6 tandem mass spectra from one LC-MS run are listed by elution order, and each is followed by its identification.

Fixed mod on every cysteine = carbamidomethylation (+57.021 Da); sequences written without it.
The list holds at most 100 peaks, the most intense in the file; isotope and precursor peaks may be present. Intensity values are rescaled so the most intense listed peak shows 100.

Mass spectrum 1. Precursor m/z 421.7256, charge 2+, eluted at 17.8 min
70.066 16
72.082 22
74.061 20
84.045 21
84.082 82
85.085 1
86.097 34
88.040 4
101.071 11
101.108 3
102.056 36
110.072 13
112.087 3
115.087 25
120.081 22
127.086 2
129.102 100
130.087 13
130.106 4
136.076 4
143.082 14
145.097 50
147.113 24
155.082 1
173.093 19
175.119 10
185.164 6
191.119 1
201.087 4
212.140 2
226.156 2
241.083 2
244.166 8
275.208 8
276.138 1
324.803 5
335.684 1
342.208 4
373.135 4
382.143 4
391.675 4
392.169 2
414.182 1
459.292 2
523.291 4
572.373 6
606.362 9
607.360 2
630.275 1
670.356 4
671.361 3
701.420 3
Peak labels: a1 = 74.061, imm K-NH3 = 84.082, imm K-NH3+i = 85.085, imm K = 101.108, imm F = 120.081, y1-H2O = 129.102, y1-NH3 = 130.087, y1-H2O+i = 130.106, a2 = 145.097, y1 = 147.113, b2-H2O = 155.082, b2 = 173.093, y2 = 275.208, y5²⁺ = 335.684, y4-CH4SO = 459.292, y4 = 523.291, y5-CH4SO = 606.362, y5-CH4SO+i = 607.360, y5 = 670.356, y5+i = 671.361
First choice: TAFTM(+15.99)KK (confidence 0.99)
Monoisotopic mass: 841.4368 Da | Explained intensity: 58% | Neutral mass: 841.437 Da | Residues whose order the peaks leave open: T1-A2, T4-M5

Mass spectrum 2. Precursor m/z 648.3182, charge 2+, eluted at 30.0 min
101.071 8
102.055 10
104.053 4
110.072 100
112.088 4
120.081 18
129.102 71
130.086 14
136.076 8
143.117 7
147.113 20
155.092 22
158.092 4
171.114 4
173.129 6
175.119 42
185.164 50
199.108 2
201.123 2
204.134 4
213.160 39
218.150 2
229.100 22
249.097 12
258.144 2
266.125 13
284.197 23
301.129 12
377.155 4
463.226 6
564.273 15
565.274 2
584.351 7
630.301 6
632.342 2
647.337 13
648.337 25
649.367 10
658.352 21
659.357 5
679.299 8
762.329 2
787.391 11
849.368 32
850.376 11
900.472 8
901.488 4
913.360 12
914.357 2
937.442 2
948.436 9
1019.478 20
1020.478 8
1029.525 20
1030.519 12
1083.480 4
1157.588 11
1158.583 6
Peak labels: imm M = 104.053, imm R-NH3 = 112.088, y1-NH3 = 158.092, y1 = 175.119, a2 = 185.164, b2 = 213.160, int AVS = 258.144, b3 = 284.197, y5 = 463.226, y6 = 564.273, y6+i = 565.274, y7 = 679.299, y9-CH4SO = 849.368, y9-CH4SO+i = 850.376, y9 = 913.360, y9+i = 914.357, y10-CH4SO = 948.436, y11-CH4SO = 1019.478, y11-CH4SO+i = 1020.478, y11 = 1083.480
First choice: VIAVSM(+15.99)DTGGSSR (confidence 0.99)
Monoisotopic mass: 1294.6187 Da | Explained intensity: 36% | Neutral mass: 1294.622 Da | Residues whose order the peaks leave open: V1-I2, S5-M6, G9-S12

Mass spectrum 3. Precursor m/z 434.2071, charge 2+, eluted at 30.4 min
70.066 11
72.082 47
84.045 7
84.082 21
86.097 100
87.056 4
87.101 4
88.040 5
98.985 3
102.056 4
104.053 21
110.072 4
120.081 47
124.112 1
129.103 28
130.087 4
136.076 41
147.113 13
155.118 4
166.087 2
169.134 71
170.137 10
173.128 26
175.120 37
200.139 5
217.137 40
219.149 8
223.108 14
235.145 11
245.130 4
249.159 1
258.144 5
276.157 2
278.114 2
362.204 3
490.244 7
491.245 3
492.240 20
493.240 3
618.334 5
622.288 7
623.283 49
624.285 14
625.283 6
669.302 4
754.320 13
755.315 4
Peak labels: imm E-H2O = 84.045, imm L/I = 86.097, imm L/I+i = 87.101, imm E = 102.056, imm M = 104.053, y1 = 175.120, a2 = 217.137, b2 = 245.130, y4 = 492.240, y4+i = 493.240, y5 = 623.283, y5+i = 624.285, y5+2i = 625.283, y6 = 754.320
First choice: LMMSTER (confidence 0.95)
Monoisotopic mass: 866.3990 Da | Explained intensity: 43% | Neutral mass: 866.400 Da | Residues whose order the peaks leave open: S4-E6

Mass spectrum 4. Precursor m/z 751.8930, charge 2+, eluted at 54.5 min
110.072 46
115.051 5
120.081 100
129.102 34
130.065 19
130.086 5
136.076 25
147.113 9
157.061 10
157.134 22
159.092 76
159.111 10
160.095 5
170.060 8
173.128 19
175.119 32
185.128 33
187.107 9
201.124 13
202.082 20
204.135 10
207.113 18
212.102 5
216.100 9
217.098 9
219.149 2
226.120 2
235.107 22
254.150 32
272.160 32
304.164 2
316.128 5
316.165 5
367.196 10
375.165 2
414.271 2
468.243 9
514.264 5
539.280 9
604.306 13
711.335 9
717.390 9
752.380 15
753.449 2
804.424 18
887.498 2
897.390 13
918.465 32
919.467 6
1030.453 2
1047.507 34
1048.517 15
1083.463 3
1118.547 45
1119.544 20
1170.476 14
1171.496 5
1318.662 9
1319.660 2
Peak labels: a2 = 157.134, y1 = 175.119, b2 = 185.128, b3-H2O = 254.150, b3 = 272.160, y2 = 304.164, y5 = 604.306, y6 = 717.390, y7 = 804.424, y8 = 918.465, y8+i = 919.467, y9 = 1047.507, y9+i = 1048.517, y10 = 1118.547, y10+i = 1119.544, y12 = 1318.662, y12+i = 1319.660
First choice: LASLAENSLNSVER (confidence 0.99)
Monoisotopic mass: 1501.7736 Da | Explained intensity: 37% | Neutral mass: 1501.771 Da | Residues whose order the peaks leave open: L1-A2, N10-V12
Apparently also in the isolation window: FSVSGEGEGDATYGK (2+, m/z 752.33): y1 = 147.113, y2 = 204.135, b2 = 235.107, y3 = 367.196, y4 = 468.243, y5 = 539.280, y7 = 711.335, y11 = 1083.463

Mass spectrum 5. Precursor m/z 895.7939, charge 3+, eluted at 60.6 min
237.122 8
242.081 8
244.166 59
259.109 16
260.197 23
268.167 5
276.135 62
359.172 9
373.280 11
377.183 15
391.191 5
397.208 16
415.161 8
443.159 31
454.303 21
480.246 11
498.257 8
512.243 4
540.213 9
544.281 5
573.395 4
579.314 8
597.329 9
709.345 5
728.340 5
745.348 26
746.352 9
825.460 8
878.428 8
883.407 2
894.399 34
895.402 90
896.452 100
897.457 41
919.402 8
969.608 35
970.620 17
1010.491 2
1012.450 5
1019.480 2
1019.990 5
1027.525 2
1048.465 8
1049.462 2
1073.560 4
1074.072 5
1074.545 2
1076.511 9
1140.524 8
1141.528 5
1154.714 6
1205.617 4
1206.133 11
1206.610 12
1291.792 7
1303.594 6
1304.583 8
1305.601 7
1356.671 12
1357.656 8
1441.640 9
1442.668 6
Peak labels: b2-NH3 = 259.109, y2 = 260.197, int PAV = 268.167, b2 = 276.135, b3-H2O = 359.172, y3 = 373.280, b3 = 377.183, int PAVE = 397.208, int PAVET = 498.257, y5 = 573.395, int PAVETV = 597.329, y9 = 969.608, b18-NH3²⁺ = 1048.465, y19²⁺ = 1073.560, y11 = 1154.714, y21²⁺ = 1205.617, y12 = 1291.792
First choice: FQTYTETHWEAHGKPAVETVILK (confidence 0.90)
Monoisotopic mass: 2684.3599 Da | Explained intensity: 27% | Neutral mass: 2684.360 Da | Residues whose order the peaks leave open: F1-Q2, T5-A11, G13-K14, P15-E18, T19-V20, L22-K23

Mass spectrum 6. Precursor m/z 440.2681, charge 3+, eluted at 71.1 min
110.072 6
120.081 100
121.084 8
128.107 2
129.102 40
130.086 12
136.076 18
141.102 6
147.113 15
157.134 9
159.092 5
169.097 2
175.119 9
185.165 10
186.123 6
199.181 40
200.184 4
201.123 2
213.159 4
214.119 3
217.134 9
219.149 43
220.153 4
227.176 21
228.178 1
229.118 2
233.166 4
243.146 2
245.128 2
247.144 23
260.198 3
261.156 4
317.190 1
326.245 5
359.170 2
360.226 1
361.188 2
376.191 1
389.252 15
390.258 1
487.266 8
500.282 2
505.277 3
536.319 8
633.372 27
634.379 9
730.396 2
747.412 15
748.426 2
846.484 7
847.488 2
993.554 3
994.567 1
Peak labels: imm F = 120.081, imm F+i = 121.084, y1-H2O = 129.102, y1-NH3 = 130.086, y1 = 147.113, int LV-CO = 185.165, int GK = 186.123, a2 = 199.181, a2+i = 200.184, int LV = 213.159, int VN = 214.119, int PF-CO = 217.134, int VF-CO = 219.149, int VF-CO+i = 220.153, b2 = 227.176, b2+i = 228.178, int GGK = 243.146, int PF = 245.128, int VF = 247.144, y6²⁺ = 317.190, b3 = 326.245, int NPF = 359.170, int LVF = 360.226, int FVN = 361.188, y4 = 389.252, y4+i = 390.258, int PFGGK = 487.266, y5 = 536.319, y6 = 633.372, y6+i = 634.379, y7 = 747.412, y8 = 846.484, y8+i = 847.488, y9 = 993.554
First choice: LLVFVNPFGGKK (confidence 0.99)
Monoisotopic mass: 1317.7809 Da | Explained intensity: 85% | Neutral mass: 1317.782 Da | Residues whose order the peaks leave open: G9-K11

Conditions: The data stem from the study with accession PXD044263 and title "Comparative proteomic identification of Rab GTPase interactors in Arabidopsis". This sample is of Arabidopsis thaliana origin. Recorded for this sample: strain: Col-0; material: roots; treatment: naphthyl acetic acid; dose: 5 µM; time: 3 days after treatment (17 days growth); medium: 0.3x Murashige and Skoog, 1% sucrose, liquid; extract: anti-GFP co-immunoprecipitation of crosslinked microsomes. Digestion protease: trypsin. MS/MS acquired on Q Exactive.